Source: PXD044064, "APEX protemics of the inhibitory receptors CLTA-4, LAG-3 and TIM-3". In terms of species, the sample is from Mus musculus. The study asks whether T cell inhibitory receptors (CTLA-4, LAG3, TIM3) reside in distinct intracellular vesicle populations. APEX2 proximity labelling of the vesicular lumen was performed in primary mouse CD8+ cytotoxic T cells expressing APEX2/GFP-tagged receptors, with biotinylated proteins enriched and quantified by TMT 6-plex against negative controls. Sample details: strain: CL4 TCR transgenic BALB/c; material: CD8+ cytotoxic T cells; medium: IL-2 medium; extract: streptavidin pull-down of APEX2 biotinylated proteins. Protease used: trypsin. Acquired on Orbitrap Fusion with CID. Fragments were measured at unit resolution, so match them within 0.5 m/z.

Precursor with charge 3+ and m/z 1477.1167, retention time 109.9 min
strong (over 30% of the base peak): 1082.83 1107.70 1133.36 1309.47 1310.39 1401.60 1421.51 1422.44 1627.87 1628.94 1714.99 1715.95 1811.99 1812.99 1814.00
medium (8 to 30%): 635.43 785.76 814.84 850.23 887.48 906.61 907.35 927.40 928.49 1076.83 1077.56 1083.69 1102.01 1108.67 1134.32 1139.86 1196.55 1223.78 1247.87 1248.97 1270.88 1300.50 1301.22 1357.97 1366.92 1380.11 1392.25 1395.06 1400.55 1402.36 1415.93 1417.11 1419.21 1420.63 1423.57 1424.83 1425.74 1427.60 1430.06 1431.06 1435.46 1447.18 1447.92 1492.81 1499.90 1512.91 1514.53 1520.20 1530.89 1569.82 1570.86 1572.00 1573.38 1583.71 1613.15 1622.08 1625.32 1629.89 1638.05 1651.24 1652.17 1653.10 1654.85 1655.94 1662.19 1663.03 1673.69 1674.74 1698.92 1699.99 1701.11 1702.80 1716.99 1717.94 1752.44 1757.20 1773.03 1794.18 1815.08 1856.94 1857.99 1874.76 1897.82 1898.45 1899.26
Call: [TMT6plex]-SHC[Carbamidomethyl]IAEVEK[TMT6plex]DAIPENLPPLTADFAEDK[TMT6plex]DVC[Carbamidomethyl]K[TMT6plex] isolated at M+1
Certainty: possible, 55%
Other candidates: [TMT6plex]-SHC[Carbamidomethyl]IAEVEK[TMT6plex]DAIPEN[Deamidated]LPPLTADFAEDK[TMT6plex]DVC[Carbamidomethyl]K[TMT6plex] [unlikely, 10%]
Peaks accounted for for the leading candidate:
y3: 635.43
b12 2+: 906.61
b6: 927.40
b15 2+: 1076.83
y15 2+: 1082.83
y5: 1107.70
y5 13C: 1108.67
b16 2+: 1133.36
y19 2+: 1309.47
y21 2+: 1401.60
b22-H2O 2+: 1421.51
b9: 1512.91
y9: 1569.82
y9 13C: 1570.86
b10: 1627.87
b10 13C: 1628.94
b11: 1698.92
b11 13C: 1699.99
b12: 1811.99
b12 13C: 1812.99
y12: 1856.94
y12 13C: 1857.99